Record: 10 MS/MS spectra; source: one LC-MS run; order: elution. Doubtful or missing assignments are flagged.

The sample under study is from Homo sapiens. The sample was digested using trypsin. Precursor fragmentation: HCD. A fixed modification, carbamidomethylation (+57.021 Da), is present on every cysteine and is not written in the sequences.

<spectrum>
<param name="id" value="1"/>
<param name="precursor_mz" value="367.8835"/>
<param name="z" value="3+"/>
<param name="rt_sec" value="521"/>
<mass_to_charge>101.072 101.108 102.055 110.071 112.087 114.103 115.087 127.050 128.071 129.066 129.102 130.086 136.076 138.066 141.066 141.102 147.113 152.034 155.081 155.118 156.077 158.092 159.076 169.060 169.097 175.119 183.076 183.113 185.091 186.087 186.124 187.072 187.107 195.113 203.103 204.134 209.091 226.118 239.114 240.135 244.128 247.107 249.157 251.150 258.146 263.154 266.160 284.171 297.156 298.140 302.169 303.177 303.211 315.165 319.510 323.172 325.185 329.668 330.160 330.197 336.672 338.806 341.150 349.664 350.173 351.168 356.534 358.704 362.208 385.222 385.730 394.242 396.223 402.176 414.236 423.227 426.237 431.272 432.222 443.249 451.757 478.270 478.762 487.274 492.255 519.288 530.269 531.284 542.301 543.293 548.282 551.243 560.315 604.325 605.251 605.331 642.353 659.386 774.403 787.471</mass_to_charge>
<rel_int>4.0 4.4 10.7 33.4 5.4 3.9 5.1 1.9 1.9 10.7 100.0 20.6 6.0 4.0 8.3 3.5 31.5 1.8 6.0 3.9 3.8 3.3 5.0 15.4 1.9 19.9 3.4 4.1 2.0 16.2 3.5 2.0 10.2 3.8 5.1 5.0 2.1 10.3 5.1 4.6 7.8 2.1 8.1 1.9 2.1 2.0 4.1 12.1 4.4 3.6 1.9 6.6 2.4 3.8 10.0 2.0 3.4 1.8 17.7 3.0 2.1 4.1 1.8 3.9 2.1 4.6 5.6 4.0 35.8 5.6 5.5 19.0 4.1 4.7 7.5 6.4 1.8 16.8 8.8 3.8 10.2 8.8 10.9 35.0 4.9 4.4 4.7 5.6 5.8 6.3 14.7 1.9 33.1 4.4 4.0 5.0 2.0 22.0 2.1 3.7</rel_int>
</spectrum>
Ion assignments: 147.113: y1; 303.211: y2; 431.272: y3; 560.315: y4; 659.386: y5; 330.197: y5^2+; 787.471: y6; 394.242: y6^2+; 451.757: y7^2+; 487.274: y8^2+; 325.185: y8^3+; 315.165: b3; 478.270: b8^2+; 129.102: y1-H2O; 130.086: y1-NH3; 542.301: y4-H2O; 543.293: y4-NH3; 642.353: y5-NH3; 385.730: y6-NH3^2+; 443.249: y7-NH3^2+; 478.762: y8-NH3^2+; 183.113: b2-NH3; 297.156: b3-H2O; 298.140: b3-NH3; 426.237: b4-NH3; 263.154: b5-NH3^2+; 101.108: a1; 362.208: prec-NH3^3+; 414.236: internal-ADKV; 101.072: imm(Q); 102.055: imm(E); 112.087: imm(R-NH3)
Proposed sequence: KADKVEQRK
Match confidence: 99%

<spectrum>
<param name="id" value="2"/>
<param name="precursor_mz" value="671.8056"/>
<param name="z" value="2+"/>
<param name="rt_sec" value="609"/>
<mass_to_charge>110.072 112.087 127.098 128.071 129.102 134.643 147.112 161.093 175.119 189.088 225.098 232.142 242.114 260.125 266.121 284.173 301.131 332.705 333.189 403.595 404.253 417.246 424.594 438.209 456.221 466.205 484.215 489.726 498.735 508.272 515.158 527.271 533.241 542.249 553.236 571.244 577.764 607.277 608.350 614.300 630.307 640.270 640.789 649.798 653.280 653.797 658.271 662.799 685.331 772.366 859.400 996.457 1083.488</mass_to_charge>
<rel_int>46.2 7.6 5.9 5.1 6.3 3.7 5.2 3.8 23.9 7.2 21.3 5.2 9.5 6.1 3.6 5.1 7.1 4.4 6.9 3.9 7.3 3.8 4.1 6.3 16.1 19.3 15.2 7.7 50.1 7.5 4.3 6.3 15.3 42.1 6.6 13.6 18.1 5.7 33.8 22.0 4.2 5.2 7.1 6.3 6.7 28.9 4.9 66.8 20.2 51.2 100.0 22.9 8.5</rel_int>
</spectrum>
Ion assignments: 175.119: y1; 232.142: y2; 333.189: y3; 527.271: y5; 614.300: y6; 685.331: y7; 772.366: y8; 859.400: y9; 996.457: y10; 498.735: y10^2+; 1083.488: y11; 542.249: y11^2+; 577.764: y12^2+; 189.088: b2; 260.125: b3; 484.215: b5; 571.244: b6; 658.271: b7; 489.726: y10-H2O^2+; 533.241: y11-H2O^2+; 242.114: b3-H2O; 466.205: b5-H2O; 553.236: b6-H2O; 640.270: b7-H2O; 161.093: a2; 456.221: a5; 662.799: prec-H2O^2+; 225.098: internal-SH; 110.072: imm(H); 112.087: imm(R-NH3)
Proposed sequence: TSASHSSASGHTGR
Match confidence: 99%

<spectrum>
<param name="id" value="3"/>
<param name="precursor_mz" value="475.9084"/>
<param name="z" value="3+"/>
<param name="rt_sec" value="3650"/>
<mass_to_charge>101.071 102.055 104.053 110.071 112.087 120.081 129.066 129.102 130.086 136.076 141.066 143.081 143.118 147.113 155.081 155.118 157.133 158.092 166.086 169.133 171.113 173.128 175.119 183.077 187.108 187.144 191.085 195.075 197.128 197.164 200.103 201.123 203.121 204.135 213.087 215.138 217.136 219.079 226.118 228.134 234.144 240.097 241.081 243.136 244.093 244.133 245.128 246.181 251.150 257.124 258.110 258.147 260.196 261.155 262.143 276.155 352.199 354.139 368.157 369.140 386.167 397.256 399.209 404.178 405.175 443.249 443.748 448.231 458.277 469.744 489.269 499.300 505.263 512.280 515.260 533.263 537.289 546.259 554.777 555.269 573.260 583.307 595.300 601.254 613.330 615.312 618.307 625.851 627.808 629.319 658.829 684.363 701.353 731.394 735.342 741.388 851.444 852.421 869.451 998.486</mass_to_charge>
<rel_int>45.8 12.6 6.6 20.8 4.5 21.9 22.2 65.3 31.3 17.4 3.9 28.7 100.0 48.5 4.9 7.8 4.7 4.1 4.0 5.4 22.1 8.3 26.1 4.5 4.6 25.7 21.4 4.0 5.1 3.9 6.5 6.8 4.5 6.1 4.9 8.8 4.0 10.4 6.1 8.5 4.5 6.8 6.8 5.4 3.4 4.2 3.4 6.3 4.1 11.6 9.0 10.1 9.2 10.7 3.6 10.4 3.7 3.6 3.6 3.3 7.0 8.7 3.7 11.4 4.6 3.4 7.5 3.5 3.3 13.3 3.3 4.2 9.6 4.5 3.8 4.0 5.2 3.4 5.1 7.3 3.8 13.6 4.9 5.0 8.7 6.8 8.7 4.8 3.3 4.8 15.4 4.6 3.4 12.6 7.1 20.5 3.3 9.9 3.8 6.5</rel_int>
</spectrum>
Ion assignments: 147.113: y1; 260.196: y2; 397.256: y3; 512.280: y4; 613.330: y5; 684.363: y6; 741.388: y7; 869.451: y8; 998.486: y9; 627.808: y12^2+; 171.113: b2; 228.134: b3; 129.102: y1-H2O; 130.086: y1-NH3; 851.444: y8-H2O; 852.421: y8-NH3; 554.777: y10-H2O^2+; 555.269: y10-NH3^2+; 143.118: a2; 257.124: internal-GAQ; 354.139: internal-TDH; 368.157: internal-QEQ-H2O; 386.167: internal-QEQ; 101.071: imm(Q); 102.055: imm(E); 110.071: imm(H)
Proposed sequence: GLGAQEQGATDHIK isolated at M+1
Match confidence: 90%

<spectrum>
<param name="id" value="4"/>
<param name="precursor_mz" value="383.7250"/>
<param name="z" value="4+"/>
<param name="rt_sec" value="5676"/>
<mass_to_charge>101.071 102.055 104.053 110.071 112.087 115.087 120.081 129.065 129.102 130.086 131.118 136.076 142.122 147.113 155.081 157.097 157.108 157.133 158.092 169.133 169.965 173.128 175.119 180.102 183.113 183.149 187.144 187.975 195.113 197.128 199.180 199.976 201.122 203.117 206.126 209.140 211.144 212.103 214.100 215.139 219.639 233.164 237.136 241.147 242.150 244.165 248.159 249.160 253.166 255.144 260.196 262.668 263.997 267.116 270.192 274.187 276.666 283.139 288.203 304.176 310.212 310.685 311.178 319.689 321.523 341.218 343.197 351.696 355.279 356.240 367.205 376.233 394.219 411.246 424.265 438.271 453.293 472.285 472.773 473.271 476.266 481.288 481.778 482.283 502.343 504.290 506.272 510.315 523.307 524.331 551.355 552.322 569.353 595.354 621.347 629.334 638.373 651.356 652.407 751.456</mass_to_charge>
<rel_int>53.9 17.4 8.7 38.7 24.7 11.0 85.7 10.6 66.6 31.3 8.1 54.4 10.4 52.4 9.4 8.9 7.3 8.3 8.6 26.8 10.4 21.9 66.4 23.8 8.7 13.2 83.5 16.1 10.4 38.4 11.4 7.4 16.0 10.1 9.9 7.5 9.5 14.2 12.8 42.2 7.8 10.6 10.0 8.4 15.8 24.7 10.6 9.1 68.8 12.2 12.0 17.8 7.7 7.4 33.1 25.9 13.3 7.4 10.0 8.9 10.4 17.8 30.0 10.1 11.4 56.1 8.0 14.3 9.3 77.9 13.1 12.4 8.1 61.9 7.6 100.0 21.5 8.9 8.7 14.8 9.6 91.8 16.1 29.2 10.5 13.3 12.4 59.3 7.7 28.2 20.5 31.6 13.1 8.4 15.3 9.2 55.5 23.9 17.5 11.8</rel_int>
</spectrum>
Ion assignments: 175.119: y1; 274.187: y2; 411.246: y3; 206.126: y3^2+; 510.315: y4; 638.373: y5; 319.689: y5^2+; 751.456: y6; 376.233: y6^2+; 270.192: b2; 424.265: b4; 481.288: b5; 241.147: b5^2+; 552.322: b6; 276.666: b6^2+; 157.108: y1-H2O; 158.092: y1-NH3; 394.219: y3-NH3; 621.347: y5-NH3; 311.178: y5-NH3^2+; 481.778: y8-H2O^2+; 253.166: b2-NH3; 453.293: a5; 524.331: a6; 212.103: internal-PGG; 283.139: internal-PGGA; 341.218: internal-LQV; 343.197: internal-QTL; 101.071: imm(Q); 110.071: imm(H); 112.087: imm(R-NH3)
Proposed sequence: LRPGGAQTLQVHVR
Match confidence: 99%

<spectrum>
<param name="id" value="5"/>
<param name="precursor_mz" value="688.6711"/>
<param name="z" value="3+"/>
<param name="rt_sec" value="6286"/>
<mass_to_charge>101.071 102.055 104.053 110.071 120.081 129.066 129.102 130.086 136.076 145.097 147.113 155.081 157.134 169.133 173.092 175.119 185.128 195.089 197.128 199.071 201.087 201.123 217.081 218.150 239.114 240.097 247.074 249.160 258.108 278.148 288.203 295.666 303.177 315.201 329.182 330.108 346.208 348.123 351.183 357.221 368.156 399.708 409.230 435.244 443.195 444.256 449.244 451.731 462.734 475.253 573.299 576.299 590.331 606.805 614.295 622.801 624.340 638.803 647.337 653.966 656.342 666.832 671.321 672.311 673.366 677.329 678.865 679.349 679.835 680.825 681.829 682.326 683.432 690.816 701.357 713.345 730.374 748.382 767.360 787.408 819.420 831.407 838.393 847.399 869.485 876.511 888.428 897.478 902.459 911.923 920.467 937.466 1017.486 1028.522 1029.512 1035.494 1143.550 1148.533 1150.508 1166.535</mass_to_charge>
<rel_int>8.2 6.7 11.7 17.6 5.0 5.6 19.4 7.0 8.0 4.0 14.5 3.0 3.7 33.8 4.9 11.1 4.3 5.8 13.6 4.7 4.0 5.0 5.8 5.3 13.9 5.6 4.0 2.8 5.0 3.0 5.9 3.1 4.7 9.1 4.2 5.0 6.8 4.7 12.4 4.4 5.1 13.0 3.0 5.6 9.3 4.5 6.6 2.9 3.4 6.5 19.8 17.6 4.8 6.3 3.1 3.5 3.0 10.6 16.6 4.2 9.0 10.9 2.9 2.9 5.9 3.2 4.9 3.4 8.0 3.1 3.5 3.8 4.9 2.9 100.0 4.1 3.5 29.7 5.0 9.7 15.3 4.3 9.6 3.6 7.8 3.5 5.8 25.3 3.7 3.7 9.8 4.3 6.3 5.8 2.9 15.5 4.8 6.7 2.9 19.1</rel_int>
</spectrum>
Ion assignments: 147.113: y1; 218.150: y2; 346.208: y3; 475.253: y4; 576.299: y5; 647.337: y6; 748.382: y7; 819.420: y8; 920.467: y9; 1035.494: y10; 1166.535: y11; 681.829: y13^2+; 357.221: b3; 444.256: b4; 573.299: b5; 701.357: b6; 351.183: b6^2+; 399.708: b7^2+; 897.478: b8; 449.244: b8^2+; 1028.522: b9; 1143.550: b10; 622.801: b11^2+; 129.102: y1-H2O; 130.086: y1-NH3; 201.123: y2-NH3; 329.182: y3-NH3; 730.374: y7-H2O; 902.459: y9-H2O; 451.731: y9-H2O^2+; 1017.486: y10-H2O; 1148.533: y11-H2O; 278.148: b5-H2O^2+; 673.366: a6; 869.485: a8; 145.097: internal-TA-CO; 155.081: internal-TA-H2O; 169.133: internal-PV-CO; 173.092: internal-TA; 197.128: internal-PV; 199.071: internal-SE-H2O; 217.081: internal-SE; 240.097: internal-EQ-H2O; 247.074: internal-MD; 258.108: internal-EQ; 348.123: internal-MDT; 443.195: internal-PVMD; 101.071: imm(Q); 102.055: imm(E); 104.053: imm(M); 682.326: y13^2+ isotope
Proposed sequence: RSLSEQPVMDTATATEQAK isolated at M+1
Match confidence: 90%

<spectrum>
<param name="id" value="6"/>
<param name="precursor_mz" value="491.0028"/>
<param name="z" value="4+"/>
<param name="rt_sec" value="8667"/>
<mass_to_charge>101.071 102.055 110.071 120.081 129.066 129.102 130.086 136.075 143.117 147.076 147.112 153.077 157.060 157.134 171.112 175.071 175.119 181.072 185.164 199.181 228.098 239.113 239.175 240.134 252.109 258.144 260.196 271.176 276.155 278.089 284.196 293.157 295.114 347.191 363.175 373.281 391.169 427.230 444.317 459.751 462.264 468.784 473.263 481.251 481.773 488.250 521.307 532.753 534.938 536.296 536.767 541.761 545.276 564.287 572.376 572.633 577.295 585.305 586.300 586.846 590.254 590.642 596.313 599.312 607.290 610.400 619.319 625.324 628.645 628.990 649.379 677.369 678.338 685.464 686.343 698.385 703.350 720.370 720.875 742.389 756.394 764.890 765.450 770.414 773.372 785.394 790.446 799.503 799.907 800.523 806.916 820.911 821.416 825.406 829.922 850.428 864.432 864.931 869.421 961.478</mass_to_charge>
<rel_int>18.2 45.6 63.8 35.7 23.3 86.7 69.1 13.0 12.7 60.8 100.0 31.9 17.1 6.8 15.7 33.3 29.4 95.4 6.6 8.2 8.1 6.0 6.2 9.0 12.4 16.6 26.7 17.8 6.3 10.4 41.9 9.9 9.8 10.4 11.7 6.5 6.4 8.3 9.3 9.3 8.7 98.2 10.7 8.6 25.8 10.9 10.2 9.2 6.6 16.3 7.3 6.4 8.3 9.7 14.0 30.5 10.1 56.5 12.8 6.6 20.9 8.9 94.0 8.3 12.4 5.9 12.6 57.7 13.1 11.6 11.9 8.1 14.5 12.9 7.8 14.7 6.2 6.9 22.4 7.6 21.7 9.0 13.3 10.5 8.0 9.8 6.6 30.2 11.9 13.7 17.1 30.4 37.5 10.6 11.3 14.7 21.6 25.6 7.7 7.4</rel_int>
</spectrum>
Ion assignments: 147.112: y1; 276.155: y2; 347.191: y3; 481.251: y8^2+; 545.276: y9^2+; 534.938: y13^3+; 572.633: y14^3+; 596.313: y15^3+; 625.324: y16^3+; 175.071: b2; 773.372: b7; 129.102: y1-H2O; 130.086: y1-NH3; 258.144: y2-H2O; 536.767: y9-NH3^2+; 586.300: y10-NH3^2+; 157.060: b2-H2O; 228.098: b3-H2O; 147.076: a2; 101.071: imm(Q); 102.055: imm(E)
Proposed sequence: SSALREEVQSLREEAEK
Match confidence: 99%

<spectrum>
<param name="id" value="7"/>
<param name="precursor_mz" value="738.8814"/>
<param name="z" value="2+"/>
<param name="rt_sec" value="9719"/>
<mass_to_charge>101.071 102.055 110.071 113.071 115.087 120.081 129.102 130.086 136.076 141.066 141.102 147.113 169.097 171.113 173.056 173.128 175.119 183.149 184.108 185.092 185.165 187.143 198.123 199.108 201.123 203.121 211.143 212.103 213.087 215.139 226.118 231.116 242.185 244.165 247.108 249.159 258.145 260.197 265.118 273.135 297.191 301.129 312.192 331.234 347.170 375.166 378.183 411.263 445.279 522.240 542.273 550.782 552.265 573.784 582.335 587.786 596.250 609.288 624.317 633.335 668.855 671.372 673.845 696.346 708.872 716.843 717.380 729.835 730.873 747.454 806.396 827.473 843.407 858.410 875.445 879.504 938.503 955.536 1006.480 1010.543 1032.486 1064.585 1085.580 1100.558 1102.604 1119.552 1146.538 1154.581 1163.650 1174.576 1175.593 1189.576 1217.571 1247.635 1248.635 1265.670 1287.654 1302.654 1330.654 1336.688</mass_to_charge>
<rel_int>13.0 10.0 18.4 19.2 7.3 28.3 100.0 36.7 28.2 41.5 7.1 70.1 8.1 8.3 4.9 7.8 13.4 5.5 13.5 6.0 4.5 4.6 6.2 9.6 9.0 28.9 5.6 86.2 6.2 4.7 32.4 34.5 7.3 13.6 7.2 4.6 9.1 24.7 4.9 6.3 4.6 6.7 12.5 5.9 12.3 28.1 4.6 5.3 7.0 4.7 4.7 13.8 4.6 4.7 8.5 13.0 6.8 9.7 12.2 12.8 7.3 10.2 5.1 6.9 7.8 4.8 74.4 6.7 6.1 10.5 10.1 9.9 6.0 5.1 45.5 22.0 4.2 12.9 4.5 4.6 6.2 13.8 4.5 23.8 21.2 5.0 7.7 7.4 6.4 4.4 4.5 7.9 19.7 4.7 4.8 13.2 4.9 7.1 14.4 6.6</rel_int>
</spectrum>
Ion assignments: 147.113: y1; 260.197: y2; 331.234: y3; 445.279: y4; 671.372: y6; 827.473: y7; 955.536: y8; 1102.604: y9; 1265.670: y10; 633.335: y10^2+; 668.855: y11^2+; 141.066: b1; 212.103: b2; 375.166: b3; 522.240: b4; 806.396: b6; 1032.486: b8; 1146.538: b9; 1217.571: b10; 609.288: b10^2+; 1330.654: b11; 129.102: y1-H2O; 130.086: y1-NH3; 242.185: y2-H2O; 938.503: y8-NH3; 1085.580: y9-NH3; 1248.635: y10-NH3; 113.071: a1; 184.108: a2; 347.170: a3; 1189.576: a10; 1302.654: a11; 101.071: imm(Q); 102.055: imm(E); 120.081: imm(F); 136.076: imm(Y)
Proposed sequence: [+43.0058]-PAYFQRPENALK
Match confidence: 99%
Probably mixed in: MVFPQPESTLSNK, charge 2, m/z 739.37; its peaks: 231.116: b2; 378.183: b3; 875.445: y8; 1100.558: y10; 1247.635: y11

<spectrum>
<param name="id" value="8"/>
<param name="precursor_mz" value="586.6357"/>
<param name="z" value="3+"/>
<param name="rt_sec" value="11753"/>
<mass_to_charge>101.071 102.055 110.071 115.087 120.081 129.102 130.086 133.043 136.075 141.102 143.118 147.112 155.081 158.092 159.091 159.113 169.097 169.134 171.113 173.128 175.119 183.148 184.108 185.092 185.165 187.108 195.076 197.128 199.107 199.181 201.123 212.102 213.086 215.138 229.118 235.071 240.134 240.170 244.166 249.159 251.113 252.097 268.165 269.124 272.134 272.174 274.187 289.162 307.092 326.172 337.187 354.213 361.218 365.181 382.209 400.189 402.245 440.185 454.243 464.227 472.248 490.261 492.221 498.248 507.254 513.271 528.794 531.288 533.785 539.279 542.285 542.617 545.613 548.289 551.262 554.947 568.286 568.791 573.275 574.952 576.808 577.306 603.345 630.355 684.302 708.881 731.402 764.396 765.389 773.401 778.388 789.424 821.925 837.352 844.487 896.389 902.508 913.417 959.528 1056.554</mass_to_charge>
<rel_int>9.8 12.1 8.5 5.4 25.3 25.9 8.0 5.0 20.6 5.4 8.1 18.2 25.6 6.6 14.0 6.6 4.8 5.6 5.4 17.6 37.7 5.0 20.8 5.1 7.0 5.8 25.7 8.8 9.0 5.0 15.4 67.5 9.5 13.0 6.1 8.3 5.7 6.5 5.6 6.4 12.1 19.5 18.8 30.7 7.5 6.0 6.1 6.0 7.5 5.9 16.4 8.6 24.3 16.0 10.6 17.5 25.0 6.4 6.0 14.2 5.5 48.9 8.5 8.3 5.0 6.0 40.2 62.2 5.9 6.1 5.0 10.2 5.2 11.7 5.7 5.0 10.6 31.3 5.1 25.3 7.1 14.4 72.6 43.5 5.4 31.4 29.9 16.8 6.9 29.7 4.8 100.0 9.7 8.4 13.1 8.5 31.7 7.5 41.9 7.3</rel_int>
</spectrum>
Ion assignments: 175.119: y1; 289.162: y2; 402.245: y3; 531.288: y4; 630.355: y5; 731.402: y6; 844.487: y7; 1056.554: y9; 708.881: y12^2+; 773.401: y13^2+; 821.925: y14^2+; 548.289: y14^3+; 212.102: b2; 913.417: b8; 158.092: y1-NH3; 272.134: y2-NH3; 513.271: y4-H2O; 764.396: y13-H2O^2+; 195.076: b2-NH3; 269.124: b5-NH3^2+; 684.302: b6-NH3; 896.389: b8-NH3; 184.108: a2; 326.172: internal-PDL; 102.055: imm(E); 120.081: imm(F)
Proposed sequence: NPEGRFPDLTVELNR isolated at M+1
Match confidence: 90%

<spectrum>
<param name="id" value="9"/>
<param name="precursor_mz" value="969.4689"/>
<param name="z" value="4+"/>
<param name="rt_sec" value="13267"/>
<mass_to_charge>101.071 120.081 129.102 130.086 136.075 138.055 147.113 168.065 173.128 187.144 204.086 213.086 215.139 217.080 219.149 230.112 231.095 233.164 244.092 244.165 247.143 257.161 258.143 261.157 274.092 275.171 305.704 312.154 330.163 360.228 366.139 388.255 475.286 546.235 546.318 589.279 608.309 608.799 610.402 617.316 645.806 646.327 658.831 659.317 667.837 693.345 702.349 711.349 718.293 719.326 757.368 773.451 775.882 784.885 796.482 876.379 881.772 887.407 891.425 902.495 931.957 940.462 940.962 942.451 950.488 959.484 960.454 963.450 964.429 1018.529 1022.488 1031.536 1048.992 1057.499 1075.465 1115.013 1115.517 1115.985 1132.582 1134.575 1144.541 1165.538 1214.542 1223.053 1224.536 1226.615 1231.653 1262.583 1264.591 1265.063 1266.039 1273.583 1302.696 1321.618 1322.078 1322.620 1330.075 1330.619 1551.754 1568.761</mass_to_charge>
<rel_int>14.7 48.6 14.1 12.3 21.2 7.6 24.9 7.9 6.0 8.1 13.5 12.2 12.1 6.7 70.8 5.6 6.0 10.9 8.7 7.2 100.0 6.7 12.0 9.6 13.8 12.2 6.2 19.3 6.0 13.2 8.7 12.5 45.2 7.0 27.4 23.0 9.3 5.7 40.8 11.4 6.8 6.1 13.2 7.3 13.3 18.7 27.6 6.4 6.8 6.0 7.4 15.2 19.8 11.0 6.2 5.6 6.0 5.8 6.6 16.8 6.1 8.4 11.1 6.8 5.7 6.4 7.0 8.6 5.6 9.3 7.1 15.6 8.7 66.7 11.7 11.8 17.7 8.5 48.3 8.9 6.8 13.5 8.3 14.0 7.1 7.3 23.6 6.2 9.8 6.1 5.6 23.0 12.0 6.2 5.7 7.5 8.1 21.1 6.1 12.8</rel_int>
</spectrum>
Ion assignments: 147.113: y1; 275.171: y2; 388.255: y3; 475.286: y4; 546.318: y5; 773.451: y7; 902.495: y8; 1031.536: y9; 1132.582: y10; 1231.653: y11; 1302.696: y12; 1321.618: y24^2+; 1018.529: b9; 617.316: b11^2+; 667.837: b12^2+; 711.349: b13^2+; 1568.761: b14; 784.885: b14^2+; 940.462: b17^2+; 1223.053: b22^2+; 1322.620: b24^2+; 129.102: y1-H2O; 130.086: y1-NH3; 257.161: y2-H2O; 258.143: y2-NH3; 1262.583: y23-NH3^2+; 608.309: b11-H2O^2+; 608.799: b11-NH3^2+; 658.831: b12-H2O^2+; 659.317: b12-NH3^2+; 702.349: b13-H2O^2+; 1551.754: b14-NH3; 775.882: b14-H2O^2+; 931.957: b17-NH3^2+; 1214.542: b22-NH3^2+; 312.154: internal-PDV; 330.163: internal-VTE; 101.071: imm(Q); 120.081: imm(F); 136.075: imm(Y); 940.962: b17^2+ isotope
Proposed sequence: LPLQQHETASQTSFPDVYN[+0.9840]EGTQAVTEENIASLQK
Match confidence: 80%
Alternative assignments: LPLQQHETASQTSFPDVYNEGTQ[+0.9840]AVTEENIASLQK [20%]

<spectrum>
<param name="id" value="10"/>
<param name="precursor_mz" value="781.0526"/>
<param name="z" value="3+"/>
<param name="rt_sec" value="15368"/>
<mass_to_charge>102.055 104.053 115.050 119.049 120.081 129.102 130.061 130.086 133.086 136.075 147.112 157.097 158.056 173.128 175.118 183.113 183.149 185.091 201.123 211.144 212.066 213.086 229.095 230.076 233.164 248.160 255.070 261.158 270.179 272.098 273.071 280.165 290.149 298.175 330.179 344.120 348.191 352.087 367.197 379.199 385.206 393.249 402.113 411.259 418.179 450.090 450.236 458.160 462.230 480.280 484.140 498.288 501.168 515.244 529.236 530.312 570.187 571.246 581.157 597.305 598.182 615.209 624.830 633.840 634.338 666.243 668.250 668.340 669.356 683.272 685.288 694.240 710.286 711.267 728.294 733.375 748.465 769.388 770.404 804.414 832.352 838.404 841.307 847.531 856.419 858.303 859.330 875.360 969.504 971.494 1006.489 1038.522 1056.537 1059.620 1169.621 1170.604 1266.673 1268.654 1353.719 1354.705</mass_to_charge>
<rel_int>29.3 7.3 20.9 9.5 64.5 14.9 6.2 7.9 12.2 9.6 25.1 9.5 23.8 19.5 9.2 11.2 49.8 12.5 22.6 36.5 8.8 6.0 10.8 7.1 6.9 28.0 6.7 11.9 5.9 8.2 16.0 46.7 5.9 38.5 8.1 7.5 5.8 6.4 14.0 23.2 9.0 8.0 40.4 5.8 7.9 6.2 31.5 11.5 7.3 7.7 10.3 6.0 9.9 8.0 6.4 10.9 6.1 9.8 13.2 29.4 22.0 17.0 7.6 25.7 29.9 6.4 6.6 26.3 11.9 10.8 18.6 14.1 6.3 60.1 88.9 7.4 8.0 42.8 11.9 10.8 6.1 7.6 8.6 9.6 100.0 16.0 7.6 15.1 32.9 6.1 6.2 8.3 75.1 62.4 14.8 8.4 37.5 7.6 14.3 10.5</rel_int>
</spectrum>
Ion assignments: 147.112: y1; 248.160: y2; 379.199: y3; 450.236: y4; 597.305: y5; 668.340: y6; 769.388: y7; 856.419: y8; 969.504: y9; 1056.537: y10; 1169.621: y11; 1266.673: y12; 633.840: y12^2+; 1353.719: y13; 875.360: b7; 129.102: y1-H2O; 130.086: y1-NH3; 290.149: y5-H2O^2+; 838.404: y8-H2O; 1038.522: y10-H2O; 624.830: y12-H2O^2+; 157.097: internal-SP-CO; 173.128: internal-LS-CO; 183.113: internal-LS-H2O; 183.149: internal-PL-CO; 185.091: internal-SP; 201.123: internal-LS; 211.144: internal-PL; 230.076: internal-DN; 233.164: internal-IF-CO; 261.158: internal-IF; 280.165: internal-LSP-H2O; 298.175: internal-LSP; 330.179: internal-FLS-H2O; 344.120: internal-NDN; 348.191: internal-FLS; 385.206: internal-SPLS; 411.259: internal-LSPL; 498.288: internal-PLSIS; 104.053: imm(M); 120.081: imm(F); 634.338: y12^2+ isotope
Proposed sequence: [+42.0106]-NDNDNIFLSPLSISTAFAMTK
Match confidence: 99%